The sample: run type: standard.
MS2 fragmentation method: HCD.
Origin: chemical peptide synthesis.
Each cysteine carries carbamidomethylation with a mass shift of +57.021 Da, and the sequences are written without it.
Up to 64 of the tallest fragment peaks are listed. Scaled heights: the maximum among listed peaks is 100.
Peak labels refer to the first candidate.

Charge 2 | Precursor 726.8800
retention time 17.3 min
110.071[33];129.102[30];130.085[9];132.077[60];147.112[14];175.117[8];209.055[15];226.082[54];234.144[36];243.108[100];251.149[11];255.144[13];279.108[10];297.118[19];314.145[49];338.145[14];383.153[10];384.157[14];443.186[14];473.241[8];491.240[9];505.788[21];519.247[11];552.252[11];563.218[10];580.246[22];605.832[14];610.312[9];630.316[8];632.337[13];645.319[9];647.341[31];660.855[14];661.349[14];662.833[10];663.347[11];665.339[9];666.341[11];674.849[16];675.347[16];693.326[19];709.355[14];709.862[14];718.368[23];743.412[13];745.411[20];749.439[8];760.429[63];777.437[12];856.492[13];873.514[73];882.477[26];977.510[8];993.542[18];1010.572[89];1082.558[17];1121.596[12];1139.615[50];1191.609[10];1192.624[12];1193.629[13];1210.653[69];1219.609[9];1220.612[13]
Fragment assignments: 147.112 [y1] | 234.144 [y2] | 491.240 [y4] | 647.341 [y5] | 760.429 [y6] | 873.514 [y7] | 1010.572 [y8] | 505.788 [y8²⁺] | 1139.615 [y9] | 1210.653 [y10] | 605.832 [y10²⁺] | 243.108 [b2] | 314.145 [b3] | 443.186 [b4] | 580.246 [b5] | 693.326 [b6] | 1219.609 [b10] | 610.312 [b10²⁺] | 129.102 [y1-H2O] | 130.085 [y1-NH3] | 473.241 [y4-H2O] | 630.316 [y5-NH3] | 743.412 [y6-NH3] | 856.492 [y7-NH3] | 993.542 [y8-NH3] | 1121.596 [y9-H2O] | 1193.629 [y10-NH3] | 660.855 [y11-H2O²⁺] | 661.349 [y11-NH3²⁺] | 226.082 [b2-NH3] | 297.118 [b3-NH3] | 563.218 [b5-NH3] | 645.319 [b11-NH3²⁺] | 552.252 [a5] | 665.339 [a6] | 718.368 [parent-NH3²⁺] | 251.149 [int. HL] | 338.145 [int. AEH] | 110.071 [immonium H]
ID: NQAEHLLRQESK, firm, 99%
Mods: none; Formula: C60H101N21O21; Order not shown by the fragments: N1-Q2, Q9-E10